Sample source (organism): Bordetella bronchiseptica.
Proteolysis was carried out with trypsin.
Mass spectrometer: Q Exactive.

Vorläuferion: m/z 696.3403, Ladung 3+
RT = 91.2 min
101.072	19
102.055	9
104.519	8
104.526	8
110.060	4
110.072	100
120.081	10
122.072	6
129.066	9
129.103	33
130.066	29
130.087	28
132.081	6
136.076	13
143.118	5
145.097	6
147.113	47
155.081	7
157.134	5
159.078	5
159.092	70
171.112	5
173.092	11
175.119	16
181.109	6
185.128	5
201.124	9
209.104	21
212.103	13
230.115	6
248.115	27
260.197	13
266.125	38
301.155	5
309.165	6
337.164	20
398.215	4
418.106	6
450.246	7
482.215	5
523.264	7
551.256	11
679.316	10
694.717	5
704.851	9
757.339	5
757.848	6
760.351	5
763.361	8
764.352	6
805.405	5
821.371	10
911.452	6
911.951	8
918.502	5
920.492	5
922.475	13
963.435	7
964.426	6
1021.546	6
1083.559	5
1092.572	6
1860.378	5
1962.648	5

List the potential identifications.
GAHALNDHPERDDVNWLK, probability 0.99

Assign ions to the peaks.
y1 147.113, y2 260.197, y11++ 704.851, y15++ 911.452, b2 129.066, b3 266.125, b4 337.164, b5 450.246, b7 679.316, b14++ 764.352, b15++ 821.371, y1-H2O 129.103, y1-NH3 130.087, b3-H2O 248.115, a2 101.072, internal AL-CO 157.134, internal AH-CO 181.109, internal AL 185.128, internal AH 209.104, imm. E 102.055, imm. H 110.072, imm. W 159.092, y15++ M+1 911.951